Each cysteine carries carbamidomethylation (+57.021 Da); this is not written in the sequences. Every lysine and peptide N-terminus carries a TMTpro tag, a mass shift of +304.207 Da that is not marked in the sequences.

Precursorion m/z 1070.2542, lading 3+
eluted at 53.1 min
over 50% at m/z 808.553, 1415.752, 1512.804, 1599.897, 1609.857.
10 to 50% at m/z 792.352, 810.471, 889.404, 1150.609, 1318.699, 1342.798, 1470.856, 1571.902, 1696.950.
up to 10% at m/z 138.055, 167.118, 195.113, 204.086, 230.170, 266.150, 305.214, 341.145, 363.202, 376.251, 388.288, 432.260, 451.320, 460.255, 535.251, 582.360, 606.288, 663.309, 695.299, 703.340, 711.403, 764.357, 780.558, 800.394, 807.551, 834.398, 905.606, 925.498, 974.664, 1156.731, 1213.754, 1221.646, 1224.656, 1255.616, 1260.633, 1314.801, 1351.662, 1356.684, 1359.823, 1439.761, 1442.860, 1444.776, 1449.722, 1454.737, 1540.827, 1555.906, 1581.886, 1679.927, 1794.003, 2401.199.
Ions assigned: 451.32 (y1 +K); 582.36 (y2 +M); 711.40 (y3 +E); 810.47 (y4 +V); 925.50 (y5 +D); 1150.61 (y7 +PQ); 1221.65 (y8 +A); 1318.70 (y9 +P); 1415.75 (y10 +P); 1512.80 (y11 +P); 1609.86 (y12 +P); 2401.20 (y20); 376.25 (b1 +A); 808.55 (b2 +K); 905.61 (b3 +P); 1156.73 (b6 +PPG); 1213.75 (b7 +G); 1342.80 (b8 +E); 1470.86 (b9 +Q); 1599.90 (b10 +E); 1696.95 (b11 +P); 1794.00 (b12 +P); 1581.89 (b10-H2O); 1679.93 (b11-NH3); 780.56 (a2); 1314.80 (a8); 1442.86 (a9); 1571.90 (a10); 167.12 (int. PP-CO); 195.11 (int. PP); 266.15 (int. PPA); 341.15 (int. PQD); 363.20 (int. PPPA); 460.26 (int. PPPPA); 535.25 (int. PPPGGE); 606.29 (int. PPAPQD); 305.21 (cleaved tag)
Peptide call: AKPPPGGEQEPPPPAPQDVEMK
Estimated probability: 0.99
Mods: only the fixed ones
Monoisotopic mass: 3207.7420 Da
Share of listed intensity explained: 83%
Cleavages seen: 18 of 21
From protein: 26S proteasome non-ATPase regulatory subunit 3 (Psmd3, A6HIT6)
Position in protein: 15-36
Protein's organism: Rattus norvegicus

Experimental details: The origin of the sample is Rattus norvegicus. Hippocampus homogenized in 8 M urea/HEPES by sonication, reduced with TCEP, alkylated with iodoacetamide, trypsin digested; TMTpro labelled, fractionated, phosphopeptides enriched for phospho runs; analysed on Q Exactive HF. Sample conditions: material: hippocampus; time: young adult (8 weeks old at start); tmt mix: ethanol gavage and water gavage rats; fraction: 23. Digestion of the proteins employed trypsin. The instrument in this experiment was Q Exactive HF.